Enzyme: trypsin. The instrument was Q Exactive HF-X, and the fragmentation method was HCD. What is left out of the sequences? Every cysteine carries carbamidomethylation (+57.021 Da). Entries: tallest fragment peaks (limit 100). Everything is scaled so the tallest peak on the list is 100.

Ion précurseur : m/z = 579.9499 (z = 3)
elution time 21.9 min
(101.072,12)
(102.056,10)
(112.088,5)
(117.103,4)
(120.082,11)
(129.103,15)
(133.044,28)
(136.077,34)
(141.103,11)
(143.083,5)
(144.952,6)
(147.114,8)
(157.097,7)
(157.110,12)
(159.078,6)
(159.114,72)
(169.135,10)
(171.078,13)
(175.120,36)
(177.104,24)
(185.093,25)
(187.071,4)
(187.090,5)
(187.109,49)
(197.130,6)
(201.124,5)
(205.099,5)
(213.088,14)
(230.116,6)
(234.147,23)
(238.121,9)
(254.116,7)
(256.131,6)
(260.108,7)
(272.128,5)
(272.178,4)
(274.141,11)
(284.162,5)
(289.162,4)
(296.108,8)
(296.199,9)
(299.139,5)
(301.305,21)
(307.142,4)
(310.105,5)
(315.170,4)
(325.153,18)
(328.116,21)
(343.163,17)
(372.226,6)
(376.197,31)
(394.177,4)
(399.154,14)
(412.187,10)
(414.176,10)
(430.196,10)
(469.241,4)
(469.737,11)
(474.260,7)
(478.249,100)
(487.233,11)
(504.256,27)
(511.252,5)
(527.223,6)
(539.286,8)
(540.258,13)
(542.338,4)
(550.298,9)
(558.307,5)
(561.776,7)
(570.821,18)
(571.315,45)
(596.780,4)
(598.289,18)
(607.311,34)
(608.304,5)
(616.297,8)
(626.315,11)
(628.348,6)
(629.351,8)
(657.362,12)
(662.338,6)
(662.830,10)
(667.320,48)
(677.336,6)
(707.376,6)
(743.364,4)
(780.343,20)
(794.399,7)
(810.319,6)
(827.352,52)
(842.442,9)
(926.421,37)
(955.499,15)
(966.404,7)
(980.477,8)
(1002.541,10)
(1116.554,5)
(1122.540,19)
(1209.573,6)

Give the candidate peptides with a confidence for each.
SVSPSASPVVCYQSNR
Confidence: near certain, 99%

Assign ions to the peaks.
175.120: y1+ | 289.162: y2+ | 376.197: y3+ | 504.256: y4+ | 667.320: y5+ | 827.352: y6+ | 414.176: y6++ | 926.421: y7+ | 1122.540: y9+ | 561.776: y9++ | 1209.573: y10+ | 187.109: b2+ | 274.141: b3+ | 616.297: b7+ | 157.110: y1-H2O+ | 487.233: y4-NH3+ | 810.319: y6-NH3+ | 596.780: y10-NH3++ | 256.131: b3-H2O+ | 511.252: b6-H2O+ | 598.289: b7-H2O+ | 159.114: a2+ | 254.116: internal SPS-H2O | 272.128: internal SPS | 284.162: internal VSP | 296.199: internal PVV | 343.163: internal SPSA | 539.286: internal PSASPV | 101.072: imm(Q) | 112.088: imm(R-NH3) | 133.044: imm(C(cam)) | 136.077: imm(Y)

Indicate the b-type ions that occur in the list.
b2, b3 and b7.

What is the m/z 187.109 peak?
The m/z 187.109 peak is b2+, meaning the first 2 residues (SV), charge 1+.